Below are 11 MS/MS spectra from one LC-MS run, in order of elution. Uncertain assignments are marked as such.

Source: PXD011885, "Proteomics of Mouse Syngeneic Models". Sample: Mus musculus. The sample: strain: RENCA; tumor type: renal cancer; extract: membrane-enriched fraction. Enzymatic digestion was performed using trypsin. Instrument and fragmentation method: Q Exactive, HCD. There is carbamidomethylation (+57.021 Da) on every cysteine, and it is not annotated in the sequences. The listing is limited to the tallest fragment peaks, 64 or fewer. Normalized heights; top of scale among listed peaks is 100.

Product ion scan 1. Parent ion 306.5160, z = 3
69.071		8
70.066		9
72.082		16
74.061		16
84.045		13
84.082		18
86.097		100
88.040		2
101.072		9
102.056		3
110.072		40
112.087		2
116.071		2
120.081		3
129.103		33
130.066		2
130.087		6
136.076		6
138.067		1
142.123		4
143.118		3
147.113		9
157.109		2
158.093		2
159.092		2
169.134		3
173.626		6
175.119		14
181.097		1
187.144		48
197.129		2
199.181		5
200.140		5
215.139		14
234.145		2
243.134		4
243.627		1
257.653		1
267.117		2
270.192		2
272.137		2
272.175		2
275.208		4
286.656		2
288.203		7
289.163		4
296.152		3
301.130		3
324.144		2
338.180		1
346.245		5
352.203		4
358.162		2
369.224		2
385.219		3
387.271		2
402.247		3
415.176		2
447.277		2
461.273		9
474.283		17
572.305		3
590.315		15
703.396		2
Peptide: TIIEDAKK
Estimated confidence: very high, 99%
Other contenders: none
Annotated peaks:
ion	m/z
y1++	74.061
E-H2O immonium	84.045
K-NH3 immonium	84.082
L/I immonium	86.097
D immonium	88.040
E immonium	102.056
y1-H2O+	129.103
y1-NH3+	130.087
y1+	147.113
y3++	173.626
a2+	187.144
b2-H2O+	197.129
internal AK	200.140
b2+	215.139
internal IE	243.134
y2+	275.208
y5-H2O++	286.656
y3+	346.245
y6++	352.203
internal IED	358.162
y4+	461.273
y5-H2O+	572.305
y5+	590.315
y6+	703.396

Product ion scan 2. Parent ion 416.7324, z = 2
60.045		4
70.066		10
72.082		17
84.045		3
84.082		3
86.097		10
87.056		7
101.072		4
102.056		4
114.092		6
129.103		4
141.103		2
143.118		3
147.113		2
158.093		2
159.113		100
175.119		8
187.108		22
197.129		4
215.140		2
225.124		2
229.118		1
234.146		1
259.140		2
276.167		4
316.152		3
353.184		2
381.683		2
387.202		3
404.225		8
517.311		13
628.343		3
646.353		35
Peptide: SVELQTR
Estimated confidence: very high, 99%
Other contenders: none
Annotated peaks:
ion	m/z
a1+	60.045
V immonium	72.082
E-H2O immonium	84.045
L/I immonium	86.097
Q immonium	101.072
E immonium	102.056
y1-NH3+	158.093
a2+	159.113
y1+	175.119
b2+	187.108
internal VE	229.118
y2-NH3+	259.140
y2+	276.167
b3+	316.152
y3-NH3+	387.202
y3+	404.225
y4+	517.311
y5-H2O+	628.343
y5+	646.353

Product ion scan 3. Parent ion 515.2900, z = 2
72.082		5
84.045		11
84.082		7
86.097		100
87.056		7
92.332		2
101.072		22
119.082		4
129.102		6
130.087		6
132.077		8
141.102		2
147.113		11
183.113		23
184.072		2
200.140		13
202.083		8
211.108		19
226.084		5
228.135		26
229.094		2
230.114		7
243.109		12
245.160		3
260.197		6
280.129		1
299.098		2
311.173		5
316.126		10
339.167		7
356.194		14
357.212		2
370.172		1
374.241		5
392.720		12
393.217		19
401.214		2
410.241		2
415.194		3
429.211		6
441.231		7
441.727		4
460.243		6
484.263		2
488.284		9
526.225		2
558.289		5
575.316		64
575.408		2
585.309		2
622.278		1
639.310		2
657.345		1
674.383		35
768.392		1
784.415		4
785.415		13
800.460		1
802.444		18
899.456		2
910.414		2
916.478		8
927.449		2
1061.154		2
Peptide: LNQVSNNIK
Estimated confidence: very high, 99%
Other contenders: none
Annotated peaks:
ion	m/z
V immonium	72.082
Q-NH3 immonium	84.045
K-NH3 immonium	84.082
L/I immonium	86.097
N immonium	87.056
Q immonium	101.072
y1-H2O+	129.102
y1-NH3+	130.087
y1+	147.113
internal SN-H2O	184.072
a2+	200.140
internal SN	202.083
b2-NH3+	211.108
b2+	228.135
internal NN	229.094
internal NQ	243.109
y2+	260.197
internal SNN	316.126
b3-NH3+	339.167
b3+	356.194
y3-NH3+	357.212
y3+	374.241
y7-H2O++	392.720
y7-NH3++	393.217
internal VSNN	415.194
internal NQVS	429.211
y4+	488.284
y5-NH3+	558.289
y5+	575.316
b6-NH3+	639.310
y6+	674.383
y7-NH3+	785.415
y7+	802.444
y8-NH3+	899.456

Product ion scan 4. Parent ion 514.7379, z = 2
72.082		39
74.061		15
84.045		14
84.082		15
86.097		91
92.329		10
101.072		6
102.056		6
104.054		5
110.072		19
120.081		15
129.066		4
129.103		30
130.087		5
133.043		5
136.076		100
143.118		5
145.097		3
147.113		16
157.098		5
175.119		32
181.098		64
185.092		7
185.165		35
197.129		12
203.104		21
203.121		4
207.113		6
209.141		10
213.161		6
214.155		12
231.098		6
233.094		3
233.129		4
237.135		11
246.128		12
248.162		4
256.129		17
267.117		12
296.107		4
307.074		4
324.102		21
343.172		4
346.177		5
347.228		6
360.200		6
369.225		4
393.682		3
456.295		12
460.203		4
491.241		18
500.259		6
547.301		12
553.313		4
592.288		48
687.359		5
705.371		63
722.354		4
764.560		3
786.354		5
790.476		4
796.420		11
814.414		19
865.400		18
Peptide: YCLTMANR
Estimated confidence: very high, 99%
Other contenders: none
Annotated peaks:
ion	m/z
T immonium	74.061
L/I immonium	86.097
M immonium	104.054
C(cam) immonium	133.043
Y immonium	136.076
y1+	175.119
internal TM	233.094
a2+	296.107
b2+	324.102
y3-NH3+	343.172
y3+	360.200
y4+	491.241
y5+	592.288
y6-H2O+	687.359
y6+	705.371
y7+	865.400

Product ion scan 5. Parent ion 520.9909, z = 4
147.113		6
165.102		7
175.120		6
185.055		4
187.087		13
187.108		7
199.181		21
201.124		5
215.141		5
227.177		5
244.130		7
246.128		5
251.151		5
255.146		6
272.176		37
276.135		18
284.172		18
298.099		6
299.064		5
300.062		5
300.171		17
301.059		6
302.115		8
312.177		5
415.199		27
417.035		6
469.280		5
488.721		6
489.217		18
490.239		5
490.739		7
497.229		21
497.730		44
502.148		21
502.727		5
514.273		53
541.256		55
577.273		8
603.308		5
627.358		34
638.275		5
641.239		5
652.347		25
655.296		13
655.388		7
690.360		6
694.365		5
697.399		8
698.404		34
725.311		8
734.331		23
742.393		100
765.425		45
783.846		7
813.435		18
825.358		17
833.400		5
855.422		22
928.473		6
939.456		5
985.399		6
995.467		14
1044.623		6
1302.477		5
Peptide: AGLLCHLDDACISNPCHK
Estimated confidence: high, 90%
Other contenders: none
Annotated peaks:
ion	m/z
y1+	147.113
y2+	284.172
y4+	541.256
y5-NH3+	638.275
y5+	655.296
y6-NH3+	725.311
y13++	783.846
y7+	855.422
b9+	995.467

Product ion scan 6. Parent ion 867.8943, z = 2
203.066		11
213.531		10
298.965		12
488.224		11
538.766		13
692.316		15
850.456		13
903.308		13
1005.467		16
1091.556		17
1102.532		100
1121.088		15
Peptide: DSEGPFPAEIATDEEK
Estimated confidence: high, 90%
Other contenders: none
Annotated peaks:
ion	m/z
b2+	203.066
y6+	692.316
y9+	1005.467
y10+	1102.532

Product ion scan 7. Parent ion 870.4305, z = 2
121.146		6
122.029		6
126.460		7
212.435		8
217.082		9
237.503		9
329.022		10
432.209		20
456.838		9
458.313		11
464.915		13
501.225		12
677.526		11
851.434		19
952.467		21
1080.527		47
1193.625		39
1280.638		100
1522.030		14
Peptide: TDSGVSLQTYDDLVAR
Estimated confidence: high, 90%
Other contenders: none
Annotated peaks:
ion	m/z
b2+	217.082
y4+	458.313
y7+	851.434
y8+	952.467
y9+	1080.527
y10+	1193.625
y11+	1280.638

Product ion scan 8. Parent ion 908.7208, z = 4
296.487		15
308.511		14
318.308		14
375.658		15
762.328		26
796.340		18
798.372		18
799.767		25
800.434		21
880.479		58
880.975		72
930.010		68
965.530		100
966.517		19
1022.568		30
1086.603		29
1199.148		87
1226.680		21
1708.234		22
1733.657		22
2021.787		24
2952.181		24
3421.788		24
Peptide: GSSATGSDVIQMTPQEIAVSLRPGEQTTFQLQVR
Estimated confidence: low, 60%
Other contenders: another sequence or form [low, 40%]
Annotated peaks:
ion	m/z
b9+	762.328
y21+++	799.767
y15++	880.479
y15++ isotope	880.975
y16++	930.010
y17++	965.530
y19++	1086.603
y21++	1199.148

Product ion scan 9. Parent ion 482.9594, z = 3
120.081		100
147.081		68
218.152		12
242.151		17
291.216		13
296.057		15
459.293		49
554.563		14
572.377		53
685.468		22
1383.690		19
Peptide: LSSLDVFIIGAIAK
Estimated confidence: high, 90%
Other contenders: none
Annotated peaks:
ion	m/z
F immonium	120.081
y2+	218.152
internal IGA	242.151
y5+	459.293
y6+	572.377
y7+	685.468

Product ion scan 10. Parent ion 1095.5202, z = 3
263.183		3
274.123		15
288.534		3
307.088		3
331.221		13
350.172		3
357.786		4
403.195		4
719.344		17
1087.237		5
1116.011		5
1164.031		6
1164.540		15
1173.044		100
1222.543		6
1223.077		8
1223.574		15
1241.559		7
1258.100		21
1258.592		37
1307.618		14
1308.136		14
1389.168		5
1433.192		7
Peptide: ICFSYVAVPSSYSPSVALDYMLDGDTDRR
Estimated confidence: high, 90%
Other contenders: none
Annotated peaks:
ion	m/z
b2+	274.123
y2+	331.221
internal SYV	350.172
y6+	719.344
y20-NH3++	1116.011
y21-H2O++	1164.031
y21-NH3++	1164.540
y21++	1173.044
y10+	1241.559
y23++	1258.100
y23++ isotope	1258.592
y24++	1307.618
y25++	1389.168

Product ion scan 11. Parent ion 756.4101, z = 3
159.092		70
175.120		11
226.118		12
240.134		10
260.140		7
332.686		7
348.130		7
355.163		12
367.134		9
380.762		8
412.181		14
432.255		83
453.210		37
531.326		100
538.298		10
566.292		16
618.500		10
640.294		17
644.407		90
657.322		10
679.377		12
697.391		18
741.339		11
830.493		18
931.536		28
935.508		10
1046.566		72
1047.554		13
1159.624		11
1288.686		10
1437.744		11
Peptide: EGLGGGLIGPQELDTWLVGTVR
Estimated confidence: high, 90%
Other contenders: none
Annotated peaks:
ion	m/z
W immonium	159.092
y1+	175.120
internal PQ	226.118
internal PQE	355.163
internal GPQE	412.181
y4+	432.255
b6-H2O+	453.210
y5+	531.326
b7-H2O+	566.292
y6+	644.407
b8-H2O+	679.377
b8+	697.391
y7+	830.493
y8+	931.536
y9+	1046.566
y10+	1159.624
y11+	1288.686
b15+	1437.744